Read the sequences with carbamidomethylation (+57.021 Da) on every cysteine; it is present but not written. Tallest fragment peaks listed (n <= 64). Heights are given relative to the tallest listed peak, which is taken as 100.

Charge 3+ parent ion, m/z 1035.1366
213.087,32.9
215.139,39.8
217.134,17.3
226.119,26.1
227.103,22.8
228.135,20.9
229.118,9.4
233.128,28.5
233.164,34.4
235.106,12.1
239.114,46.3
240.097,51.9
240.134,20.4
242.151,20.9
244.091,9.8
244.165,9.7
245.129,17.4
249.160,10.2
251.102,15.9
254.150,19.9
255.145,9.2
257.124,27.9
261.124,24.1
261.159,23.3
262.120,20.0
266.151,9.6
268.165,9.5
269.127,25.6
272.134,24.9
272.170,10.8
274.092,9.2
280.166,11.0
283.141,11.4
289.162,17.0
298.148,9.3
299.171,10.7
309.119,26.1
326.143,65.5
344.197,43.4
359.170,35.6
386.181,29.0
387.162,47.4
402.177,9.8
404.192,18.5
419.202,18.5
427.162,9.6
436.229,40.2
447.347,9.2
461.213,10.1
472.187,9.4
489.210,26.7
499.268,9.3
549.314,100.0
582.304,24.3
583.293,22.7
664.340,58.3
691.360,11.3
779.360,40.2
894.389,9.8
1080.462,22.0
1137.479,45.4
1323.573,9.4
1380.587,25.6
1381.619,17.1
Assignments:
289.162: y2
436.229: y3
549.314: y4
664.340: y5
779.360: y6
894.389: y7
1080.462: y9
1137.479: y10
1323.573: y11
1380.587: y12
257.124: b2
404.192: b3
272.134: y2-NH3
419.202: y3-NH3
239.114: b2-H2O
240.097: b2-NH3
386.181: b3-H2O
387.162: b3-NH3
499.268: b4-H2O
215.139: LT internal
217.134: FP-CO internal
228.135: IN internal
229.118: DI internal
233.164: FL-CO internal
244.091: GGE internal
245.129: FP internal
261.159: FL internal
262.120: FN internal
326.143: PNN internal
359.170: FPN internal
489.210: PNNY internal
Best match: QQFLTINGFPNNYWGWGGEDDDIFNR - very likely
Molecular formula: C142H191N37O43
Calculated mass: 3102.3896 Da
Protein match: Beta-1,4-galactosyltransferase 1 (B4GALT1, P15291)
Protein's organism: Homo sapiens
Order taken from the database: L4-W14, G18-E19, N25-R26

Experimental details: Species of origin: Homo sapiens. Sample details: material: urinary exosomes. The proteins were cleaved with trypsin. Fragmented by HCD.